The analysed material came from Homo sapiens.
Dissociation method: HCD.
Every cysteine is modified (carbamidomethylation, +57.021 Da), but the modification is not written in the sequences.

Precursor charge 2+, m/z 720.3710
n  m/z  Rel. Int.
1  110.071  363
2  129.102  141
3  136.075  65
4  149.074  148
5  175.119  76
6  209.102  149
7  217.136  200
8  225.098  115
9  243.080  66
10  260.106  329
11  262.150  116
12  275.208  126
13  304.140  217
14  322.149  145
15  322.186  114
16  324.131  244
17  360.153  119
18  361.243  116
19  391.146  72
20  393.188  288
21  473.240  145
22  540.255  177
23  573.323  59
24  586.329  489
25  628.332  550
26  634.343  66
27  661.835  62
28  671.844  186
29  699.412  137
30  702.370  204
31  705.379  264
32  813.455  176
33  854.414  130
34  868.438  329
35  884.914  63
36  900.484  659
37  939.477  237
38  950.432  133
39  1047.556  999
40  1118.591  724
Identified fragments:
mz,ion
175.12,y(1)
262.15,y(2)
586.33,y(5)
699.41,y(6)
813.46,y(7)
900.48,y(8)
1047.56,y(9)
1118.59,y(10)
628.33,y(11)++
671.84,y(12)++
322.15,b(3)
393.19,b(4)
540.26,b(5)
854.41,b(8)
304.14,b(3)-H2O
209.10,int(HA)
225.10,int(SH)
110.07,imm. H
Peptide matches:
#1 PSHAFSNLPNISR, probability 0.99
PTMs: none
Formula: C63H98N20O19
Calculated mass: 1438.7317 Da
Precursor error: -3.0 ppm
Bond coverage: 10 of 12
Protein's organism: Homo sapiens
Neutral mass: 1438.727 Da